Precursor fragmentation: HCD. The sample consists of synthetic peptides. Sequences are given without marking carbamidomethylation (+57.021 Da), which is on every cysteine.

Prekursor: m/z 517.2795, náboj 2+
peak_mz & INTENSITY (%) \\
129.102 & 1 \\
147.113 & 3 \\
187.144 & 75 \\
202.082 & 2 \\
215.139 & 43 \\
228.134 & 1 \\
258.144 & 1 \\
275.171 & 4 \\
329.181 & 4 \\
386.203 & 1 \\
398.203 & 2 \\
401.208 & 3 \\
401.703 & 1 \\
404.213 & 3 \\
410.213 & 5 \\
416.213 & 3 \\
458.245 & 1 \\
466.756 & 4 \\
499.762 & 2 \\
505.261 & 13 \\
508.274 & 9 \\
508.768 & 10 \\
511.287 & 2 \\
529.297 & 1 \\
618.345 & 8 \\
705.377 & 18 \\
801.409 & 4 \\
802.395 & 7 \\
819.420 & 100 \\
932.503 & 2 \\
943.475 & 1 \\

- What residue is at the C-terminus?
  Lysine (K).

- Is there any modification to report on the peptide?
  The answer is no.

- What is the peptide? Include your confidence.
  * TLNSLTEQK (0.99)

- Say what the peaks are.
  y1 = 147.113; y2 = 275.171; y3 = 404.213; y4 = 505.261; y5 = 618.345; y6 = 705.377; y7 = 819.420; y7(2+) = 410.213; y8 = 932.503; y8(2+) = 466.756; b2 = 215.139; b3 = 329.181; b4 = 416.213; b5 = 529.297; y1-H2O = 129.102; y2-NH3 = 258.144; y3-H2O = 386.203; y7-H2O = 801.409; y7-NH3 = 802.395; y7-H2O(2+) = 401.208; y7-NH3(2+) = 401.703; y8-NH3(2+) = 458.245; b4-H2O = 398.203; b5-H2O = 511.287; a2 = 187.144; parent-H2O(2+) = 508.274; parent-NH3(2+) = 508.768; internal NS = 202.082; internal LN = 228.134

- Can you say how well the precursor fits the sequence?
  By calculation the m/z is 517.2798, which means an error of -0.7 ppm.

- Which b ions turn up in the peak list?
  b2, b3, b4 and b5.